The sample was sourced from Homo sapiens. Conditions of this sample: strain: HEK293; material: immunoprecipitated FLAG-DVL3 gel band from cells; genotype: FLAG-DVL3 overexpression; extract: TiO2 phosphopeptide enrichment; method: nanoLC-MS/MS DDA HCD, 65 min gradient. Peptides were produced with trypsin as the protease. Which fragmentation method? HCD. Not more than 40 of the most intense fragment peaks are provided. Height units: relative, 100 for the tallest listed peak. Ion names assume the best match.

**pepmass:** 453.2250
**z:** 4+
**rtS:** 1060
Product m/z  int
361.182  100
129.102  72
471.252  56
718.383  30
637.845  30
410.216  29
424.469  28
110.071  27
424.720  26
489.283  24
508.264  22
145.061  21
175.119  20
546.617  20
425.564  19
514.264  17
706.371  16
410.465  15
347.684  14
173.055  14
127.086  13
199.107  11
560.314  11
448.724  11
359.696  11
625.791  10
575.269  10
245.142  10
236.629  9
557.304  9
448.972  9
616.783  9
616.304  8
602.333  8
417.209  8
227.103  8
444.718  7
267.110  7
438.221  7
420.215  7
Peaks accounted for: 175.119 is y1, 361.182 is y3, 489.283 is y4, 245.142 is y4++, 560.314 is y5, 718.383 is y7, 359.696 is y7++, 417.209 is y8++, 637.845 is y12++, 425.564 is y12+++, 706.371 is y13++, 471.252 is y13+++, 514.264 is y14+++, 546.617 is y15+++, 410.216 is y15++++, 424.469 is y16++++, 173.055 is b2, 575.269 is b11++, 625.791 is b12++, 236.629 is y4-NH3++, 616.783 is b12-H2O++, 145.061 is a2, 448.724 is p-H2O++++, 448.972 is p-NH3++++, 199.107 is internal-PE-CO, 227.103 is internal-PE, 267.110 is internal-EH, 110.071 is imm. H, 410.465 is y15++++ 13C, 424.720 is y16++++ 13C
Peptide call: DGPEHATRLN(deam)GTAKGER
Assignment confidence: 0.98
Modified residues: deamidation on N10; Formula: C73H120N26O28; Monoisotopic mass: 1808.8765 Da; Precursor error: -3.1 ppm; Intensity explained: 79%; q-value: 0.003; Taxon: Homo sapiens; Observed mass: 1808.871 Da